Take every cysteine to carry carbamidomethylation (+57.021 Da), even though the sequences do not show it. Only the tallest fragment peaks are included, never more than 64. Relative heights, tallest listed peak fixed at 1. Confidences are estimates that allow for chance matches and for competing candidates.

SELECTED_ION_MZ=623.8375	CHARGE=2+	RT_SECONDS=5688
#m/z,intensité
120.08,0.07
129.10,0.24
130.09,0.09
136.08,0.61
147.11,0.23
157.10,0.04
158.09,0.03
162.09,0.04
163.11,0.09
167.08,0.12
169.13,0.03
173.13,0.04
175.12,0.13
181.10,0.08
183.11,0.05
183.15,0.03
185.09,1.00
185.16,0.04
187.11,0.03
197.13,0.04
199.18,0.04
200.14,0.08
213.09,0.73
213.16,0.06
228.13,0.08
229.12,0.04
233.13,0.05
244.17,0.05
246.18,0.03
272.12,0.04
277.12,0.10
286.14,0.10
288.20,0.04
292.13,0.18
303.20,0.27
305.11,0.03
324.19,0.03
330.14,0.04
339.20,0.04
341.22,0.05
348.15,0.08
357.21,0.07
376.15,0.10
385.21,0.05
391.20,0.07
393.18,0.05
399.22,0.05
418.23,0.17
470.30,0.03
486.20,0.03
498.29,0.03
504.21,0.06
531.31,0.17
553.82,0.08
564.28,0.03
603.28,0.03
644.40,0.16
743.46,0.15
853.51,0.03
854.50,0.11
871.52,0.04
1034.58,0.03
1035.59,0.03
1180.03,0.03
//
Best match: [Delta:H(2)C(2)]-DAYQVILDGVK
ID confidence: 0.85
Monoisotopic mass: 1245.6605 Da | Error: -0.0 ppm | Share of listed intensity explained: 78% | Cleavages seen: 9 of 10 | Organism: Homo sapiens | Residues whose order the peaks leave open: D1-A2
Marked peaks:
* 147.11 = y1+
* 246.18 = y2+
* 303.20 = y3+
* 418.23 = y4+
* 531.31 = y5+
* 644.40 = y6+
* 743.46 = y7+
* 871.52 = y8+
* 1034.58 = y9+
* 213.09 = b2+
* 376.15 = b3+
* 504.21 = b4+
* 603.28 = b5+
* 129.10 = y1-H2O+
* 130.09 = y1-NH3+
* 853.51 = y8-H2O+
* 854.50 = y8-NH3+
* 486.20 = b4-H2O+
* 185.09 = a2+
* 348.15 = a3+
* 157.10 = internal GV
* 185.16 = internal VI-CO
* 200.14 = internal QV-CO
* 213.16 = internal VI
* 228.13 = internal QV
* 229.12 = internal LD
* 272.12 = internal DGV
* 286.14 = internal LDG
* 292.13 = internal YQ
* 341.22 = internal QVI
* 385.21 = internal LDGV
* 391.20 = internal YQV
* 399.22 = internal ILDG
* 136.08 = imm(Y)
* 1035.59 = y9+ iso1

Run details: Origin (species): Homo sapiens. The study characterises S656, a molecular glue degrader that drives CRL4-dependent degradation of cyclin K, found in a phenotypic screen of primary acute myeloid leukemia specimens. Whole-proteome mass spectrometry compared OCI-AML5 cells treated for 5 hours with 8 µM S656 or DMSO vehicle in biological triplicate. The sample: strain: OCI-AML5; material: cells. Protease for the digest: trypsin. Instrument: Q Exactive HF, HCD.